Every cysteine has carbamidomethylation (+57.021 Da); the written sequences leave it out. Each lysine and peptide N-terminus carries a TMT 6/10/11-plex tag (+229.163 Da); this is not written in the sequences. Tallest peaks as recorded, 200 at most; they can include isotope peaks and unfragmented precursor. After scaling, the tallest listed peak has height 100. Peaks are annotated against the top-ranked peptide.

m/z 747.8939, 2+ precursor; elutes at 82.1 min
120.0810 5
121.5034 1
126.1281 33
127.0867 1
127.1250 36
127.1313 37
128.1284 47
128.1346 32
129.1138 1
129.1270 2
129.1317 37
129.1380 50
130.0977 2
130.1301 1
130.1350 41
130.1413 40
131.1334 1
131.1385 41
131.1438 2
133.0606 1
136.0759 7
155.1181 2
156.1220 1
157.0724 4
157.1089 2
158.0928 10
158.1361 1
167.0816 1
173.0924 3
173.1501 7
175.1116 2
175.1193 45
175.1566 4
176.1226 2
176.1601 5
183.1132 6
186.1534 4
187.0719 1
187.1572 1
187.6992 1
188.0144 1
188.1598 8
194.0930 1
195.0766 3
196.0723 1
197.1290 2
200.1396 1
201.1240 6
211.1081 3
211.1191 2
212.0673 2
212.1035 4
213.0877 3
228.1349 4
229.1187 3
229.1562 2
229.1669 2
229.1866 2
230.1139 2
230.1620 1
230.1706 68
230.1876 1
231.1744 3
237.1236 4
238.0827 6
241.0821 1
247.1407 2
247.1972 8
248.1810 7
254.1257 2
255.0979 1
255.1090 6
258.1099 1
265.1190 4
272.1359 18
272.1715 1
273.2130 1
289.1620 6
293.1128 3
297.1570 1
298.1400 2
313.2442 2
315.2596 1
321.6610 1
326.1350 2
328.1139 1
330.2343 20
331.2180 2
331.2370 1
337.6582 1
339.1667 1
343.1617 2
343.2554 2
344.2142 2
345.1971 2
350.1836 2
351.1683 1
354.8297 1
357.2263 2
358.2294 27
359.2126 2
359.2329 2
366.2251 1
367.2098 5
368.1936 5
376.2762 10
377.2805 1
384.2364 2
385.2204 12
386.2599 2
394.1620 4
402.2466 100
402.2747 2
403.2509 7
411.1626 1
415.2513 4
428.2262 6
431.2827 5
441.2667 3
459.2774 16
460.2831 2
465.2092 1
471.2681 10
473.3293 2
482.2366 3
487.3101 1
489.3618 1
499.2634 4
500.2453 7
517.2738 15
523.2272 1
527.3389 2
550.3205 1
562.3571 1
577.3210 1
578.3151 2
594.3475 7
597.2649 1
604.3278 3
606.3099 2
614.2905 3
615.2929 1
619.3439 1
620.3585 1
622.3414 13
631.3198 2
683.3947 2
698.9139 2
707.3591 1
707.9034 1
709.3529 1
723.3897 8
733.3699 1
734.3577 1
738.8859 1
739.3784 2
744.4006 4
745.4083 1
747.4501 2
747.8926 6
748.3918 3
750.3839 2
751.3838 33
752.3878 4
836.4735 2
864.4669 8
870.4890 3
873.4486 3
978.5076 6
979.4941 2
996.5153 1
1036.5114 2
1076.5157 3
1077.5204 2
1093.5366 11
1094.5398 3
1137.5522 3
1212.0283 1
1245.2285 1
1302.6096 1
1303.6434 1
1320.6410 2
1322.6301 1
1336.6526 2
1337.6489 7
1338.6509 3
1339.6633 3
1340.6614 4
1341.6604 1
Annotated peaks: [(175.12, "y_1 +R"), (289.16, "y_2 +N"), (402.25, "y_3 +L"), (517.27, "y_4 +D"), (631.32, "y_5 +N"), (744.40, "y_6 +L"), (873.45, "y_7 +E"), (1036.51, "y_8 +Y"), (1137.55, "y_9 +T"), (358.23, "b_1 +Q"), (459.28, "b_2 +T"), (622.34, "b_3 +Y"), (751.38, "b_4 +E"), (864.47, "b_5 +L"), (978.51, "b_6 +N"), (1093.54, "b_7 +D"), (157.11, "y_1-H2O"), (158.09, "y_1-NH3"), (272.14, "y_2-NH3"), (384.24, "y_3-H2O"), (385.22, "y_3-NH3"), (499.26, "y_4-H2O"), (500.25, "y_4-NH3"), (614.29, "y_5-NH3"), (441.27, "b_2-H2O"), (604.33, "b_3-H2O"), (733.37, "b_4-H2O"), (734.36, "b_4-NH3"), (1076.52, "b_7-NH3"), (1303.64, "b_9-NH3"), (330.23, "a_1"), (431.28, "a_2"), (594.35, "a_3"), (723.39, "a_4"), (836.47, "a_5"), (738.89, "p-H2O^2+"), (739.38, "p-NH3^2+"), (747.89, "p^2+"), (200.14, "int LN-CO"), (201.12, "int DL-CO"), (228.13, "int LN"), (229.12, "int DL"), (237.12, "int TY-CO"), (265.12, "int TY"), (293.11, "int YE"), (343.16, "int LND"), (394.16, "int TYE"), (129.11, "imm. R"), (136.08, "imm. Y"), (230.17, "cleaved tag"), (126.13, "reporter ion"), (127.13, "reporter ion"), (127.13, "reporter ion"), (128.13, "reporter ion"), (128.13, "reporter ion"), (129.13, "reporter ion"), (129.13, "reporter ion"), (129.14, "reporter ion"), (130.13, "reporter ion"), (130.14, "reporter ion"), (130.14, "reporter ion"), (131.13, "reporter ion"), (131.14, "reporter ion"), (131.14, "reporter ion"), (176.12, "y_1 iso1"), (231.17, "cleaved tag iso1"), (331.24, "a_1 iso1"), (359.23, "b_1 iso1"), (403.25, "y_3 iso1"), (460.28, "b_2 iso1"), (615.29, "y_5-NH3 iso1"), (745.41, "y_6 iso1"), (748.39, "p^2+ iso1"), (752.39, "b_4 iso1"), (1077.52, "b_7-NH3 iso1"), (1094.54, "b_7 iso1")]
Candidate peptides:
- QTYELNDLNR (99%)
Modified residues: only the fixed ones
Molecular formula: C61[13C]4H104N17[15N]O22
Calculated mass: 1493.7677 Da
Intensity explained: 78%
Organism: Mus musculus
Neutral mass: 1493.773 Da
Order not shown by the fragments: none

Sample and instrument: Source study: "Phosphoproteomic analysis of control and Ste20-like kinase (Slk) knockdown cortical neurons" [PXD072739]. Sampled organism(s): Mus musculus. Experimental condition: material: cultured cortical neurons; time: 14-15 days in vitro; medium: Basal Medium Eagle with B-27, FBS, glucose, L-glutamine; extract: phosphopeptide enrichment; mixed conditions: control vector (channels 126-128C) and Slk knockdown shRNA (channels 129N-131). The digestion used trypsin. The instrument was Q Exactive, and the fragmentation method was HCD.